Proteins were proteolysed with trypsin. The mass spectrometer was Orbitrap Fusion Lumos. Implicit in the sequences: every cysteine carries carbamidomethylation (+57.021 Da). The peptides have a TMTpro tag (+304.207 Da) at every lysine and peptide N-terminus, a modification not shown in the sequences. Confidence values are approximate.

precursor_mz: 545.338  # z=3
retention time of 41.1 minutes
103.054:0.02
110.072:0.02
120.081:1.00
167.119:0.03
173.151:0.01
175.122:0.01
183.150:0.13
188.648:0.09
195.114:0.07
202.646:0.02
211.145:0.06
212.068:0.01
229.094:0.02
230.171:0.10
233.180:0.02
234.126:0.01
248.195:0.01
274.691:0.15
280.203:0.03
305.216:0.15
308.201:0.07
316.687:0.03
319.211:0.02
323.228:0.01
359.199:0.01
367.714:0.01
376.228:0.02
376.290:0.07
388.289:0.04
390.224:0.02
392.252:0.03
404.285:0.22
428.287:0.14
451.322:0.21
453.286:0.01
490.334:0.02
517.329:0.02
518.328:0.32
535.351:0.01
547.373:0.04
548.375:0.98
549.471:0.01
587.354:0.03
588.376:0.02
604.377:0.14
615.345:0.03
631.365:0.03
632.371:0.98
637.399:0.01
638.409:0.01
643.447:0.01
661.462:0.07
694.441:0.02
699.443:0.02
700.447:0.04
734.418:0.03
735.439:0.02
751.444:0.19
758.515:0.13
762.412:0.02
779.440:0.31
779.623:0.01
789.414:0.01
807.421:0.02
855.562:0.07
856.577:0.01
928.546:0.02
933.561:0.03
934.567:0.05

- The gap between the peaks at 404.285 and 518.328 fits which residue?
  The two peaks differ by 114.043; this matches asparagine (N), residue mass 114.043.

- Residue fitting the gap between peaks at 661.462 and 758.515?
  The spacing of 97.053 matches proline (P), whose residue mass is 97.053.

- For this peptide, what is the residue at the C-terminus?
  K, lysine.

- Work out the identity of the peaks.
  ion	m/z
y(1)	451.322
y(2)	548.375
y(2)^2	274.691
y(3)	661.462
y(4)	758.515
y(5)	855.562
y(5)^2	428.287
b(1)	404.285
b(2)	518.328
b(3)	632.371
b(4)	779.440
y(3)-H2O	643.447
b(3)-NH3	615.345
b(4)-NH3	762.412
a(1)	376.290
a(2)	490.334
a(3)	604.377
a(4)	751.444
int(PP-CO)	167.119
int(PL-CO)	183.150
int(PP)	195.114
int(PL)	211.145
int(NN)	229.094
imm F	120.081
cleaved tag	305.216

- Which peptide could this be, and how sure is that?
  VNNFPPLPK, confident

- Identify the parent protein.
  Secretory carrier-associated membrane protein 5 (Scamp5, Q9JKD3), residues 5 to 13.